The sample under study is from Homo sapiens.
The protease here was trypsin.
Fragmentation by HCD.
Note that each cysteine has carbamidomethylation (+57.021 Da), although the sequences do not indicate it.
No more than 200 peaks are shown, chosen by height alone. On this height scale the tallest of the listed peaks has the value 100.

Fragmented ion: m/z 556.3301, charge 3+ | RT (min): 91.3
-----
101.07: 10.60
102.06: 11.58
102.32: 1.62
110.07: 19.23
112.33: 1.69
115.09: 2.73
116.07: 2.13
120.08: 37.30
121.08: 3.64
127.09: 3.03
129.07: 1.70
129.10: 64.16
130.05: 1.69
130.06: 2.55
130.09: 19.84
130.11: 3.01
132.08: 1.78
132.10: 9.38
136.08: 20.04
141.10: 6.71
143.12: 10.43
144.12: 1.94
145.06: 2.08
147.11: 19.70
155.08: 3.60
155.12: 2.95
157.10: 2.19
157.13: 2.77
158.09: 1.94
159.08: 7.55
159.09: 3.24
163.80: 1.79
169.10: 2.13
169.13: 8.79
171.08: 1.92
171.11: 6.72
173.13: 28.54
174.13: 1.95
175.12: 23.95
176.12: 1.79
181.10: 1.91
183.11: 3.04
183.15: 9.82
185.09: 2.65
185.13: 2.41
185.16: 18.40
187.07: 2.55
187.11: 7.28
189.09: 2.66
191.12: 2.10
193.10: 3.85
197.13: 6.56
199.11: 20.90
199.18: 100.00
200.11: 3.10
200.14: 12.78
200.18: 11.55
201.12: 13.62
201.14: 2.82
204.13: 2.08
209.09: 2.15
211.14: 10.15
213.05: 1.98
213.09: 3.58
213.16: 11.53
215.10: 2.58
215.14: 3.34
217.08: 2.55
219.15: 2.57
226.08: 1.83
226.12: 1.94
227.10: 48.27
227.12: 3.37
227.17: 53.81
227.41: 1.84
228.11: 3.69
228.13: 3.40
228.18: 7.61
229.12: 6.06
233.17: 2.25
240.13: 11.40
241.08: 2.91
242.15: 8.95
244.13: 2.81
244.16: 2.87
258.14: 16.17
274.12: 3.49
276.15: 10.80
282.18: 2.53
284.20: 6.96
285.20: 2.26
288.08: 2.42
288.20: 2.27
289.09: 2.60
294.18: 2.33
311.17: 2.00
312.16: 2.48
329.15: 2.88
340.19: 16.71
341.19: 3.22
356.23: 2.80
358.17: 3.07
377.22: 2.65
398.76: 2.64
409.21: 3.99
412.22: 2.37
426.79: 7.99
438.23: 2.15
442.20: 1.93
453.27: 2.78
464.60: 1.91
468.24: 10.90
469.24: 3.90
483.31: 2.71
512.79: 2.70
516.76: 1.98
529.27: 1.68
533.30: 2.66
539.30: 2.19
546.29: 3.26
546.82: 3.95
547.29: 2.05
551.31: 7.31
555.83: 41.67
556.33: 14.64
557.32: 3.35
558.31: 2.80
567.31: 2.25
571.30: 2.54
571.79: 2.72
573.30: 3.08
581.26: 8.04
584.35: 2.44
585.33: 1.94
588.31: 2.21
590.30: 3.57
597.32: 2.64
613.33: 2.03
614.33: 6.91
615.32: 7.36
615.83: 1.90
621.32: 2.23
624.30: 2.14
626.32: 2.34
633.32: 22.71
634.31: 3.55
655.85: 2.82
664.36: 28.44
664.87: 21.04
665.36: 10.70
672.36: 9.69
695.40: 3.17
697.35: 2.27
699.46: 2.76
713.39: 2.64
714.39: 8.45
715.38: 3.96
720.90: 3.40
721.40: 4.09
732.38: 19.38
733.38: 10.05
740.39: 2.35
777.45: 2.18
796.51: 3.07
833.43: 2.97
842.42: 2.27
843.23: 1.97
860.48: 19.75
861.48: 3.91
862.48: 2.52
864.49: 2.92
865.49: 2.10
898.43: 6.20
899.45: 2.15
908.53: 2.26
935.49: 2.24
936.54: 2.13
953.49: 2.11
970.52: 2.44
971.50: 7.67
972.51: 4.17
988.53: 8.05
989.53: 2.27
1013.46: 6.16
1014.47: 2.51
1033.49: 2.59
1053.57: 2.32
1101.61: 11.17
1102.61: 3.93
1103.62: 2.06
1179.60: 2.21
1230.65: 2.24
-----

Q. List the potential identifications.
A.
  IIIPEIQKVSGNVEK - 99%

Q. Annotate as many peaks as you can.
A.
immonium Q	101.07
immonium E	102.06
y1-H2O	129.10
y1-NH3	130.09
y1	147.11
a2	199.18
a2+i	200.18
internal-VSG-H2O	226.12
b2	227.17
internal-VSG	244.13
y2-H2O	258.14
y2	276.15
internal-IPE	340.19
internal-IPE+i	341.19
internal-QKV	356.23
internal-VSGN	358.17
internal-IIPE	453.27
internal-PEIQ	468.24
y5-NH3	529.27
y5	546.29
y5+i	547.29
y10^2	551.31
y11^2	615.83
y6	633.32
y12-NH3^2	655.85
y12^2	664.36
y12^2+i	664.87
y13^2	720.90
y13^2+i	721.40
y7	732.38
y7+i	733.38
y14^2	777.45
y8	860.48
y8+i	861.48
y9-H2O	970.52
y9-NH3	971.50
y9-NH3+i	972.51
y9	988.53
y9+i	989.53
y10	1101.61
y10+i	1102.61
y10+2i	1103.62
y11	1230.65

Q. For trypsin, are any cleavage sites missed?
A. Count: 1. Location: after K8.

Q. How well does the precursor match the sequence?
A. That is an error of +1.2 ppm, since the calculated m/z is 556.3295.

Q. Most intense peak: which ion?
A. The peak at m/z 199.18 comes from a2, that is, the first 2 residues (II), charge 1+, minus CO.